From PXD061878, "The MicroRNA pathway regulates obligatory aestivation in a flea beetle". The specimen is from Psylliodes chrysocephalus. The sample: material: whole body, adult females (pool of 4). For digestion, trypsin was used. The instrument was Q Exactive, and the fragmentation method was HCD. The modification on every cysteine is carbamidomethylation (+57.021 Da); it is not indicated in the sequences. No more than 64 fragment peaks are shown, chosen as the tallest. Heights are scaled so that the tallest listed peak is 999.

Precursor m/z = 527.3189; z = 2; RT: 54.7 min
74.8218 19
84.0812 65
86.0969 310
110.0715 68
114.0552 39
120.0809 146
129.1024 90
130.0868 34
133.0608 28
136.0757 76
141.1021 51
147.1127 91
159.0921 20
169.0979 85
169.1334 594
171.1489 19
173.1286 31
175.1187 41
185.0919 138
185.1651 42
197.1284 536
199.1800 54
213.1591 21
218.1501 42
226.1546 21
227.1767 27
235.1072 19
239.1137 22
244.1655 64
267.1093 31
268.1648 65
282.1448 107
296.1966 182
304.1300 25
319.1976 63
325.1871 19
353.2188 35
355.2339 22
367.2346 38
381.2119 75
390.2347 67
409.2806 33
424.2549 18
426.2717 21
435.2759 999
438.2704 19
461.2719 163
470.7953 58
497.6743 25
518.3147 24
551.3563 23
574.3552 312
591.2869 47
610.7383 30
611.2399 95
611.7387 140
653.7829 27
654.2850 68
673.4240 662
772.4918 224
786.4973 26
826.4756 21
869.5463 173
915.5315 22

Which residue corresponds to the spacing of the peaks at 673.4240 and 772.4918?
The step is 99.0678; valine (V) has residue mass 99.0684 and matches it.

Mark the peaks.
435.2759,y9(2+)
673.4240,y7
169.1334,PV-CO internal
197.1284,PV internal
574.3552,y6
86.0969,immonium L/I
772.4918,y8
296.1966,PVV internal
869.5463,y9
461.2719,y5
185.0919,b2
282.1448,b3
147.1127,y1
129.1024,y1-H2O
169.0979,AP internal
381.2119,b4
390.2347,y4
268.1648,APV internal
84.0812,immonium K-NH3
319.1976,y3
470.7953,y10(2+)
141.1021,AP-CO internal
185.1651,VI-CO internal
218.1501,y2
114.0552,b1
367.2346,APVV internal
353.2188,a4
130.0868,y1-NH3
409.2806,PVVI internal
518.3147,parent-H2O(2+)
551.3563,PVVIAA internal
355.2339,VIAA internal
213.1591,VI internal
426.2717,y9-H2O(2+)

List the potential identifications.
1. (ac)-AAPVVIAATAK	99%

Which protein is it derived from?
palmitoyl-protein hydrolase (PSYICH_LOCUS15624, A0A9P0DER5), residues 2 to 12.

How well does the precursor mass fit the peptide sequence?
The calculated m/z comes out at 527.3188, for an error of +0.2 ppm.

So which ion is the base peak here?
At m/z 435.2759 the ion is y9(2+), which denotes the last 9 residues (PVVIAATAK), charge 2+.